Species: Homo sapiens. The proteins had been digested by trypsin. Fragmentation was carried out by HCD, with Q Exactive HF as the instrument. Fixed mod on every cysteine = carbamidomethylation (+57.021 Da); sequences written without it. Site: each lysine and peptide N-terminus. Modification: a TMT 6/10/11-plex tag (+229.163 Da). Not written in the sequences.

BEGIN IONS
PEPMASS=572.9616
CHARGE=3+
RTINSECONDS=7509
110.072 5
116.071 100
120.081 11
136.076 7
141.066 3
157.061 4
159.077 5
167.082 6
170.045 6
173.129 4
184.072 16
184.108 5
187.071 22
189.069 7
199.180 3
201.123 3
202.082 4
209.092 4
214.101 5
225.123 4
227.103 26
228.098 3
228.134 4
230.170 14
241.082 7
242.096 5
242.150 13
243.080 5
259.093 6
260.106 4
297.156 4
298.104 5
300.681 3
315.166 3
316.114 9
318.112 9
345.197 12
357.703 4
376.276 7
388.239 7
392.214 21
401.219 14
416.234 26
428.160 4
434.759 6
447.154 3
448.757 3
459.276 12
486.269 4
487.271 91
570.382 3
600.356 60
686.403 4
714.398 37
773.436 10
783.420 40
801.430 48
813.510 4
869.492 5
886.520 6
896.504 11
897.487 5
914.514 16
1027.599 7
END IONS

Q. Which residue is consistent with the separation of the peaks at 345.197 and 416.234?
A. The gap comes to 71.037. The residue that fits is alanine (A), residue mass 71.037.

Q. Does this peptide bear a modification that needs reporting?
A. No, none.

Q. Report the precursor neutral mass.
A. 1715.863 Da, i.e. (m/z − 1.00728) × 3.

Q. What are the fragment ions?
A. y1 +P = 116.071, b1 +D = 345.197, b2 +A = 416.234, b3 +A = 487.271, b4 +I = 600.356, b5 +N = 714.398, b6 +S = 801.430, b7 +L = 914.514, b8 +L = 1027.599, y2-H2O = 227.103, b6-H2O = 783.420, b7-H2O = 896.504, b7-NH3 = 897.487, a2 = 388.239, a3 = 459.276, a5 = 686.403, a6 = 773.436, a7 = 886.520, int. GE-CO = 159.077, int. SL-CO = 173.129, int. NS-H2O = 184.072, int. GE = 187.071, int. MG = 189.069, int. SL = 201.123, int. NS = 202.082, int. IN = 228.134, int. EE-H2O = 241.082, int. LQ = 242.150, int. EE = 259.093, int. QM = 260.106, int. INS-H2O = 297.156, int. GEE-H2O = 298.104, int. INS = 315.166, int. GEE = 316.114, int. MGE = 318.112, int. MGEE = 447.154, intact tag = 230.170

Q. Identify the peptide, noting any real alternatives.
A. DAAINSLLQMGEEP
Posterior probability: 0.99

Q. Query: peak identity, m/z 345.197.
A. m/z 345.197 is assigned as b1, that is, the first residue (D), charge 1+.

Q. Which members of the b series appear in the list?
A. b1, b2, b3, b4, b5, b6, b7 and b8.